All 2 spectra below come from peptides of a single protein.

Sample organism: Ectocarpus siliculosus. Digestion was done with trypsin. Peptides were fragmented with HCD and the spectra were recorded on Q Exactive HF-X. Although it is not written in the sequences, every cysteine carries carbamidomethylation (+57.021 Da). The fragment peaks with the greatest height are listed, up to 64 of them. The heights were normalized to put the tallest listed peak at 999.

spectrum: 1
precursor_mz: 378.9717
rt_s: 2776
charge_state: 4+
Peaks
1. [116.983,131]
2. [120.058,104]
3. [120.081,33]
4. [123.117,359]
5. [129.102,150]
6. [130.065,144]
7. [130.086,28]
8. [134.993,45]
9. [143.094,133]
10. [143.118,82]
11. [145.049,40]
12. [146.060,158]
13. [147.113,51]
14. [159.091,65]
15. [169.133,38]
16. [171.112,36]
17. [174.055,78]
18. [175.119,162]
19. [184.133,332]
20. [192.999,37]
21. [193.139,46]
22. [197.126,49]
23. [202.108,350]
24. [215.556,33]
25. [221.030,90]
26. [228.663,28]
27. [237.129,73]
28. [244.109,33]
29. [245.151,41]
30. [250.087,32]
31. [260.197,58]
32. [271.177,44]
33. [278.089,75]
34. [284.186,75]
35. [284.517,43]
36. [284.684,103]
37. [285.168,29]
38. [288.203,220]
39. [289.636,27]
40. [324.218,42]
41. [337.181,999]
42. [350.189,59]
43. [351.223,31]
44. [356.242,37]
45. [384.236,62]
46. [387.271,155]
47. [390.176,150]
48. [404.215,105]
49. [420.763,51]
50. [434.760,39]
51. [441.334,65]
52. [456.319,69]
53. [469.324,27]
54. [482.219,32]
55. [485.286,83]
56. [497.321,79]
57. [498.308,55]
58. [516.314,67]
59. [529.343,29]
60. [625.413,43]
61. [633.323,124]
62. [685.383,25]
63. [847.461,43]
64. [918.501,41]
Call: RQVIKGWEEVLR
Confidence: secure
Peaks accounted for: y1 at 175.12, y2 at 288.20, y3 at 387.27, y4 at 516.31, b2 at 285.17, b3 at 384.24, b4 at 497.32, b5 at 625.41, b7^2+ at 434.76, y2-NH3 at 271.18, y4-H2O at 498.31, a3 at 356.24, a4 at 469.32, W immonium at 159.09

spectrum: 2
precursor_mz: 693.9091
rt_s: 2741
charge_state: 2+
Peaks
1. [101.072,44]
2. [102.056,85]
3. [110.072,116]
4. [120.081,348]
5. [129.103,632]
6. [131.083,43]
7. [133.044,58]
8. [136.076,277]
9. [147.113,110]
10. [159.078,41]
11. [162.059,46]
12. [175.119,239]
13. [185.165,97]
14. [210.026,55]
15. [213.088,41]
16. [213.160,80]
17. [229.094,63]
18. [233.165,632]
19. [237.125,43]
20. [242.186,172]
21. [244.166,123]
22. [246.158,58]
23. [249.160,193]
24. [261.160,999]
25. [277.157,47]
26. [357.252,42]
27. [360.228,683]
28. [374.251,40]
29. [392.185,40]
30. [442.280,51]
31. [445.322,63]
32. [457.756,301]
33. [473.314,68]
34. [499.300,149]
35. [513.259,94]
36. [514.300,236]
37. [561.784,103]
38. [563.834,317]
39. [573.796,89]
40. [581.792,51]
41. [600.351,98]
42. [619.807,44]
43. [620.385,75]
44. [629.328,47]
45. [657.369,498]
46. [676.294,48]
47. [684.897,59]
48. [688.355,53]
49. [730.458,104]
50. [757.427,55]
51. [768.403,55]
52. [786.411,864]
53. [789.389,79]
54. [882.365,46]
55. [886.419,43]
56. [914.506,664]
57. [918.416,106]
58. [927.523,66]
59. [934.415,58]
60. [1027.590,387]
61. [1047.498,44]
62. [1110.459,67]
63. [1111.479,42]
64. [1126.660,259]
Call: FIVLKEGTGPVAR
Confidence: secure
Peaks accounted for: y1 at 175.12, y2 at 246.16, y4 at 442.28, y5 at 499.30, y6 at 600.35, y7 at 657.37, y8 at 786.41, y9 at 914.51, y9^2+ at 457.76, y10 at 1027.59, y10^2+ at 514.30, y11 at 1126.66, y11^2+ at 563.83, b2 at 261.16, b3 at 360.23, b4 at 473.31, b6 at 730.46, y8-H2O at 768.40, b9-H2O at 927.52, a2 at 233.17, a4 at 445.32, parent-H2O^2+ at 684.90, int. GT-CO at 131.08, int. GT at 159.08, int. IV-CO at 185.17, int. IV at 213.16, int. LK at 242.19, E immonium at 102.06, F immonium at 120.08

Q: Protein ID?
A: peptidylprolyl isomerase (Esi_0002_0313, D7FQE6).

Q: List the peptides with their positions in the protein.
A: FIVLKEGTGPVAR (59-71), RQVIKGWEEVLR (108-119).

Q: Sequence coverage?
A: Coverage: 25 of 170 residues, 15%.